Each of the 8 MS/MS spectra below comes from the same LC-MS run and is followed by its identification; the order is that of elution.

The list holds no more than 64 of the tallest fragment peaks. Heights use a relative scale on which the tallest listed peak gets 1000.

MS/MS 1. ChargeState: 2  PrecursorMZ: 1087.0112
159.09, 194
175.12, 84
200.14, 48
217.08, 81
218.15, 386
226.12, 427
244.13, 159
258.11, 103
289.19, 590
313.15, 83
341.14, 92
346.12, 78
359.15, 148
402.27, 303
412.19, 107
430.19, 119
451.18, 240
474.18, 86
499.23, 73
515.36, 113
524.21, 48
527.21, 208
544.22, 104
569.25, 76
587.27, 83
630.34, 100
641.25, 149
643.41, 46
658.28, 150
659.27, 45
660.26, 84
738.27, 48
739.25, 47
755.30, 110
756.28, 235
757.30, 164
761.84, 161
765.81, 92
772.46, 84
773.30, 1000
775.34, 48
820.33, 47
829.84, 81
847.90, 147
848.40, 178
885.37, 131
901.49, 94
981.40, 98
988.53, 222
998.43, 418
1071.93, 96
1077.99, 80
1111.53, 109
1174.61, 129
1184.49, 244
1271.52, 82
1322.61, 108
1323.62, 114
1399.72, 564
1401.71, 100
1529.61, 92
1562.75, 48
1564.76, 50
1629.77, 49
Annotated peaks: 773.30 (b7), 289.19 (y3), 1399.72 (y12), 226.12 (b2-18), 218.15 (y2), 402.27 (y4), 1184.49 (b10), 756.28 (b7-17), 988.53 (y9), 527.21 (b5-17), 159.09 (W immonium), 244.13 (b2), 658.28 (b6), 641.25 (b6-17), 359.15 (b3), 1174.61 (y10), 430.19 (b4), 515.36 (y5), 755.30 (b7-18), 412.19 (internal PQW), 258.11 (internal EQ), 901.49 (y8), 341.14 (b3-18), 1529.61 (b13), 474.18 (internal SEEQ), 772.46 (y7), 1271.52 (b11), 217.08 (internal SE), 1077.99 (precursor-17(2+)), 346.12 (internal SEE), 499.23 (internal PQWS), 200.14 (y2-18), 820.33 (b14-18(2+)), 643.41 (y6)
Likeliest peptide: KDDANNDPQWSEEQLIAAK via the M+1 peak, 90%
Backbone bonds with an ion: 14 of 18
Protein's organism: Homo sapiens

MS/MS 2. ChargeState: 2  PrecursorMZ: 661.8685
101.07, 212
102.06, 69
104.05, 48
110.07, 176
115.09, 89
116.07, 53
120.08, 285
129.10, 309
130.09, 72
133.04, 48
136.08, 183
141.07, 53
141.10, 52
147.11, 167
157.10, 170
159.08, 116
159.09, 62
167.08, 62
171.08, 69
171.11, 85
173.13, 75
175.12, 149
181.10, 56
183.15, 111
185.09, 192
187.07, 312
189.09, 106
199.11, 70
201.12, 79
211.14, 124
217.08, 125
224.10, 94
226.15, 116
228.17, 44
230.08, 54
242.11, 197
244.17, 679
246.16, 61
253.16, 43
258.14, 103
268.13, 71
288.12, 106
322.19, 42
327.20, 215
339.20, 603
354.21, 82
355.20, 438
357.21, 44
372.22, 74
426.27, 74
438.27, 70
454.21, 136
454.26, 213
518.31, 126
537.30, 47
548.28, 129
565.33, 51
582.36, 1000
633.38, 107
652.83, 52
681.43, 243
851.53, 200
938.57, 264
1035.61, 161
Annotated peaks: 582.36 (y5), 244.17 (y2), 339.20 (internal PLQ), 355.20 (y3-17), 187.07 (b2), 129.10 (y1-18), 938.57 (y9), 681.43 (y6), 454.26 (internal PSGLV), 101.07 (Q immonium), 851.53 (y8), 242.11 (internal PSG), 185.09 (internal PS), 157.10 (internal PS-28), 147.11 (y1), 1035.61 (y10), 518.31 (y10(2+)), 217.08 (internal DT), 211.14 (internal PL), 226.15 (y2-18), 159.08 (a2), 183.15 (internal PL-28), 288.12 (b3), 189.09 (internal DT-28), 258.14 (internal SGL), 224.10 (internal PSG-18), 171.11 (internal GL), 354.21 (y3-18), 372.22 (y3), 426.27 (y8(2+)), 130.09 (y1-17), 199.11 (internal TP), 438.27 (internal VPLQ), 167.08 (internal PS-18), 181.10 (internal TP-18), 565.33 (y5-17), 357.21 (internal SGLV)
Likeliest peptide: ADTPSGLVPLQPK, 99%
Backbone bonds with an ion: 9 of 12
Protein's organism: Homo sapiens

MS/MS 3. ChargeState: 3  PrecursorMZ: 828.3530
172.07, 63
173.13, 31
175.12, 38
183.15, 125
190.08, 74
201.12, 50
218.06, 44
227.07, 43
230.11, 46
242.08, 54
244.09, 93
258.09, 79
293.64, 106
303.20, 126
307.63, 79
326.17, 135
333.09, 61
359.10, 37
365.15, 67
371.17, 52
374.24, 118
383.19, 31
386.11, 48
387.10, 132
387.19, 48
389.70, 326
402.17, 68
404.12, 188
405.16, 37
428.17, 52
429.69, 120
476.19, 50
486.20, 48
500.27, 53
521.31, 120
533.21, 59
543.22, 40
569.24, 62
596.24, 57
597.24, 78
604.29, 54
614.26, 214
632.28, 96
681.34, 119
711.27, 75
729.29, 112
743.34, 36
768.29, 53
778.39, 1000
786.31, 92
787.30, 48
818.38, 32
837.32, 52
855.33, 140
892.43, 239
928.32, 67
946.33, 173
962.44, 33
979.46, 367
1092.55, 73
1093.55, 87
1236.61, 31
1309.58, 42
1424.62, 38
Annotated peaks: 778.39 (y7), 979.46 (y9), 389.70 (y7(2+)), 892.43 (y8), 404.12 (internal QDC(+57.02)), 326.17 (internal PID), 303.20 (y3), 521.31 (y5), 681.34 (y6), 374.24 (y4), 632.28 (internal PC(+57.02)FAGV), 244.09 (internal QD), 1093.55 (y10 13C), 258.09 (internal C(+57.02)P), 1092.55 (y10), 333.09 (internal DGC(+57.02)), 533.21 (internal PC(+57.02)FAG), 428.17 (b3-18), 371.17 (internal C(+57.02)PI), 476.19 (internal PC(+57.02)FA), 201.12 (internal LS), 486.20 (internal DC(+57.02)PI), 218.06 (internal GC(+57.02)), 543.22 (internal PIDGC(+57.02)), 1424.62 (y13), 405.16 (internal PC(+57.02)F), 962.44 (y9-17), 383.19 (internal PIDG), 173.13 (internal LS-28)
Likeliest peptide: (+43.01)-C(+57.02)NKQDC(+57.02)PIDGC(+57.02)LSNPC(+57.02)FAGVK, 99%
Backbone bonds with an ion: 9 of 20
Protein's organism: Homo sapiens

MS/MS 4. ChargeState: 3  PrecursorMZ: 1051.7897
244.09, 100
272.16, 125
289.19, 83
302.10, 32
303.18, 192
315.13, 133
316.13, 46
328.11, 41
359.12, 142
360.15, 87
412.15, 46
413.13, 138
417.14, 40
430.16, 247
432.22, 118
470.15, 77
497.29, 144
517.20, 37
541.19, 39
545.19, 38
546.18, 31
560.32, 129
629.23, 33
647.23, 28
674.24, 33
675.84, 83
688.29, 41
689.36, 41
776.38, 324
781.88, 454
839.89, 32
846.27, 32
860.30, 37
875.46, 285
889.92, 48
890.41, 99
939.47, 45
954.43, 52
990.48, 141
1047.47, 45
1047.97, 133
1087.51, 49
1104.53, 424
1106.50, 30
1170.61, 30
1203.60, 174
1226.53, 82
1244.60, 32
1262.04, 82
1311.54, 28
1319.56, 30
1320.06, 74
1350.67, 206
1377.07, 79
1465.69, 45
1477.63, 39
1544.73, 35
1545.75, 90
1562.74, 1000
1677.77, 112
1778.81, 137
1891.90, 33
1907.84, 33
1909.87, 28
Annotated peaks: 1562.74 (y13), 781.88 (y13(2+)), 1104.53 (y9), 776.38 (y6), 875.46 (y7), 430.16 (internal AQDD), 1350.67 (y11), 303.18 (y2), 1203.60 (y10), 359.12 (internal QDD), 990.48 (y8), 1778.81 (y15), 315.13 (internal AQD), 1047.97 (y17(2+) 13C), 560.32 (y4), 272.16 (b3), 432.22 (y3), 1677.77 (y14), 244.09 (internal QD), 360.15 (internal PDF), 675.84 (y11(2+)), 1226.53 (y21(2+)), 1262.04 (y22(2+)), 1377.07 (y24(2+)), 1320.06 (y23(2+) 13C), 954.43 (y16(2+)), 1087.51 (y9-17), 889.92 (y15(2+)), 316.13 (internal WE), 1465.69 (y12), 1047.47 (y17(2+)), 689.36 (y5), 688.29 (internal PDFVND), 328.11 (internal DPD), 417.14 (internal DDW), 1544.73 (y13-18), 1907.84 (y16), 302.10 (internal DDA), 546.18 (internal DDWE), 1319.56 (y23(2+))
Likeliest peptide: SIAQDDAGADDWETDPDFVNDVSEKEQR via the M+1 peak, 90%
Backbone bonds with an ion: 21 of 27
Protein's organism: Homo sapiens

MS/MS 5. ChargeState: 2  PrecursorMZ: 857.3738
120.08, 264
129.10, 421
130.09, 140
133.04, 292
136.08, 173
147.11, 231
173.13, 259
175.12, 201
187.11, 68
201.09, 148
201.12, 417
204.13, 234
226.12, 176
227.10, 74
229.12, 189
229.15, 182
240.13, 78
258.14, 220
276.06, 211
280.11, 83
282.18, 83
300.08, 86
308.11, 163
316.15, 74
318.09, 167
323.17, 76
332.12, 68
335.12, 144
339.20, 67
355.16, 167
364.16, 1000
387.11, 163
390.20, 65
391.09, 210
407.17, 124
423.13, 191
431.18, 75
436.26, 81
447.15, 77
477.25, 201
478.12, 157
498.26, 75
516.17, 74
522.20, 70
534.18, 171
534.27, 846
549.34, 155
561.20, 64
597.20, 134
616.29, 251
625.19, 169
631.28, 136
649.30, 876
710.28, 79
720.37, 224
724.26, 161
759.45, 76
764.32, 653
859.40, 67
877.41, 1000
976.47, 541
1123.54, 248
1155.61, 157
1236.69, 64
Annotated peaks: 364.16 (y3), 877.41 (y8), 649.30 (y6), 534.27 (y5), 764.32 (y7), 976.47 (y9), 129.10 (y1-18), 201.12 (b2), 133.04 (C(cam) immonium), 120.08 (F immonium), 173.13 (a2), 1123.54 (y10), 204.13 (y2), 147.11 (y1), 276.06 (internal DC(+57.02)), 391.09 (internal DDC(+57.02)), 477.25 (y4), 423.13 (internal DC(+57.02)F), 229.12 (internal LD), 318.09 (internal SDD), 308.11 (internal C(+57.02)F), 478.12 (internal SDDC(+57.02)), 130.09 (y1-17), 407.17 (internal C(+57.02)FV), 300.08 (internal SDD-18), 280.11 (internal C(+57.02)F-28), 431.18 (b4), 316.15 (b3), 522.20 (internal DC(+57.02)FV), 187.11 (y2-17), 859.40 (y8-18)
Likeliest peptide: ISDDC(+57.02)FVLDN(+0.98)GLC(+57.02)GK, 99%
Backbone bonds with an ion: 13 of 14
Protein's organism: Homo sapiens

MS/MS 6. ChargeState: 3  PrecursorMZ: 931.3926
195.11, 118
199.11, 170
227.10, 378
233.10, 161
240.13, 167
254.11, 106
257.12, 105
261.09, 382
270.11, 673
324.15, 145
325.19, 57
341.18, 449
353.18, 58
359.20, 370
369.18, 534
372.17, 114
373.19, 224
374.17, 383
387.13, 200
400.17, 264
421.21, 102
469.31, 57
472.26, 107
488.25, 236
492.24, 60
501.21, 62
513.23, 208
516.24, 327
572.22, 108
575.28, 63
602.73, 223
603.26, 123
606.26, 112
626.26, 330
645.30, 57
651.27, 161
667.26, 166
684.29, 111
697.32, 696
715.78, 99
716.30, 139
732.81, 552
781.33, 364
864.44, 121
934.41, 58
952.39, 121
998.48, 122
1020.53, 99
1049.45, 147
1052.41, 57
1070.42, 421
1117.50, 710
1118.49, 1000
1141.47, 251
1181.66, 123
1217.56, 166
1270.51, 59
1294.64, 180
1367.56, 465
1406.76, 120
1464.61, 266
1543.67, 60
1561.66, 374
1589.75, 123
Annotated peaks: 732.81 (y13(2+)), 1367.56 (y12), 341.18 (internal TPAA), 1070.42 (y9), 374.17 (b3), 261.09 (b2), 1561.66 (y14), 781.33 (y14(2+)), 626.26 (internal PAAC(+57.02)PE), 1464.61 (y13), 400.17 (internal PAAC(+57.02)), 1141.47 (y10), 513.23 (y4), 387.13 (internal C(+57.02)PE), 240.13 (internal PAA), 233.10 (a2), 324.15 (internal PEP), 606.26 (b5), 684.29 (y12(2+)), 421.21 (internal PEPP), 1543.67 (y14-18), 492.24 (internal PPPEA), 1270.51 (y11), 1052.41 (y9-18)
Likeliest peptide: MELMTPAAC(+57.02)PEPPPEAPTEDDHDEL, 90%
Backbone bonds with an ion: 10 of 24
Protein's organism: Homo sapiens

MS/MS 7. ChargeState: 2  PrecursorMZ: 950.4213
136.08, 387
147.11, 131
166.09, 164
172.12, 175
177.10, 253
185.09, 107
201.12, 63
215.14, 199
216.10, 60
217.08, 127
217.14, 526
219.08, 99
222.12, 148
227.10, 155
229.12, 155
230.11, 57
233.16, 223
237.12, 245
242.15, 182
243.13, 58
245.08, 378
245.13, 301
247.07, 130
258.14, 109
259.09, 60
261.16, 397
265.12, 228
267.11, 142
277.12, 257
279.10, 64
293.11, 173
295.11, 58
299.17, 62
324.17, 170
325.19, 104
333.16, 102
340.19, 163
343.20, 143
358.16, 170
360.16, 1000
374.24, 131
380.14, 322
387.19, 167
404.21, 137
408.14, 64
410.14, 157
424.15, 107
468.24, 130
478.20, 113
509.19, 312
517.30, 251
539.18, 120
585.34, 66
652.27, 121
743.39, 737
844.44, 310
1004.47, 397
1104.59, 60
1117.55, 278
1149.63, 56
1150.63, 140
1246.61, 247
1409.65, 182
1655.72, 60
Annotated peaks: 360.16 (b3), 743.39 (y6), 217.14 (a2), 1004.47 (y8), 136.08 (Y immonium), 844.44 (y7), 245.13 (b2), 1117.55 (y9), 517.30 (y4), 1246.61 (y10), 265.12 (internal YE-28), 215.14 (internal EL-28), 1409.65 (y11), 242.15 (internal LQ), 293.11 (internal YE), 387.19 (y3-17), 340.19 (internal PEL), 410.14 (internal DMY), 227.10 (internal PE), 229.12 (internal LD), 267.11 (internal MY-28), 404.21 (y3), 147.11 (y1), 468.24 (internal PELQ), 247.07 (internal DM), 539.18 (internal DMYE), 258.14 (y2-18), 424.15 (internal MYE), 219.08 (internal DM-28), 201.12 (internal LD-28), 1655.72 (y13), 243.13 (internal EL), 295.11 (internal MY)
Likeliest peptide: MLDMYELC(+57.02)TPELQEK, 90%
Backbone bonds with an ion: 11 of 14
Protein's organism: Homo sapiens

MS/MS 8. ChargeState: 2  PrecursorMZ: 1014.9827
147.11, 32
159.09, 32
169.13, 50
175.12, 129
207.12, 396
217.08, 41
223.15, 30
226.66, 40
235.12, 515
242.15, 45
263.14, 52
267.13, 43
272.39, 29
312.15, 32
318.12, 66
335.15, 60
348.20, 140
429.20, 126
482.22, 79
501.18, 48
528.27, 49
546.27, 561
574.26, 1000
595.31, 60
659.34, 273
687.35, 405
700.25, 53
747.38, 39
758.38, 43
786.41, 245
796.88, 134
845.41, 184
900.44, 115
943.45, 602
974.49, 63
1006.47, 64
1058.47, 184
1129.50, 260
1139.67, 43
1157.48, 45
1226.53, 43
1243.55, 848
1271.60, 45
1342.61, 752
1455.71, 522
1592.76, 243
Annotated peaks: 574.26 (b5), 1243.55 (y10), 1342.61 (y11), 943.45 (y7), 546.27 (a5), 1455.71 (y12), 235.12 (internal PH), 687.35 (b6), 207.12 (internal PH-28), 1129.50 (y9), 786.41 (b7), 1592.76 (y13), 1058.47 (y8), 845.41 (y14(2+)), 348.20 (internal LPH), 796.88 (y13(2+)), 175.12 (y1), 900.44 (b8), 482.22 (y3), 318.12 (y2-17), 1006.47 (precursor-17(2+)), 335.15 (y2), 595.31 (y4), 1271.60 (b12), 1226.53 (y10-17), 758.38 (y5), 312.15 (a3)
Likeliest peptide: (-17.03)-QDLPHLVNADGQYLFC(+57.02)R, 99%
Backbone bonds with an ion: 13 of 16
Protein's organism: Homo sapiens

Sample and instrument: Sample origin: Homo sapiens. Fragmentation type: HCD.